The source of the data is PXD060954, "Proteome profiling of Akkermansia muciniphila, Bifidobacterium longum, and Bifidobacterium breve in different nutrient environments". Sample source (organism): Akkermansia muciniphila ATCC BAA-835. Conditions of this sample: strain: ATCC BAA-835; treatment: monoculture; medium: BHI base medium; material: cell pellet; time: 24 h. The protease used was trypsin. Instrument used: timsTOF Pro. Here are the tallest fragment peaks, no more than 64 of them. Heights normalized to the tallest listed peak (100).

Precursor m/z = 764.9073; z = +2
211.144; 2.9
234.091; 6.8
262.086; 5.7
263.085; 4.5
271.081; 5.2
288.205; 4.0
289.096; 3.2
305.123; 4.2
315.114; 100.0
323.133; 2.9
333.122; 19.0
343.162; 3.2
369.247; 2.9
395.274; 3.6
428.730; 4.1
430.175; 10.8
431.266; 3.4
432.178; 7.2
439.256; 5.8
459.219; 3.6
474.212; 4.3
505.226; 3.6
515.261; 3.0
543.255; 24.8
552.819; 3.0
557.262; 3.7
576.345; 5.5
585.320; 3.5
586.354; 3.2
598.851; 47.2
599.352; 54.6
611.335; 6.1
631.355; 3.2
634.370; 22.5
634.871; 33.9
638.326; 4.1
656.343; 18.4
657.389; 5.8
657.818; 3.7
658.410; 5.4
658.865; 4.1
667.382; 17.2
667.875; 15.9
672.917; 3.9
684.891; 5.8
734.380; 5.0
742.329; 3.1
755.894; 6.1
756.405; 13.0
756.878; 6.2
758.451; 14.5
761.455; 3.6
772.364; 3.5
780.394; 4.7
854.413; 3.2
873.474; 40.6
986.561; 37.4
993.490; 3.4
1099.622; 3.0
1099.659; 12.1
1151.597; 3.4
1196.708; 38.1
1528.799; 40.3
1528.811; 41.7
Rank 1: C[+57.0215]TAPILDTANALIR, 99%
Modifications: carbamidomethylation on C1; Chemical formula: C65H113N19O21S; Error: -5.1 ppm; Explained intensity: 75%; Bond coverage: 8 of 13; Stretches of unproven order: T8-L12, I13-R14
What each peak is: 211.144 internal PI; 234.091 a2; 262.086 b2; 288.205 y2; 305.123 a3; 315.114 b3-H2O; 333.122 b3; 428.730 y8-NH3 2+; 430.175 b4; 439.256 internal PILD; 515.261 a5; 543.255 b5; 598.851 y11 2+; 599.352 y11 2+ M+1; 611.335 internal PILDTA; 634.370 y12 2+; 634.871 y12 2+ M+1; 638.326 b6-H2O; 656.343 b6; 684.891 y13 2+; 755.894 precursor-H2O 2+; 756.405 precursor-NH3 2+; 758.451 y7; 854.413 b8-H2O; 873.474 y8; 986.561 y9; 1099.659 y10; 1196.708 y11; 1528.811 precursor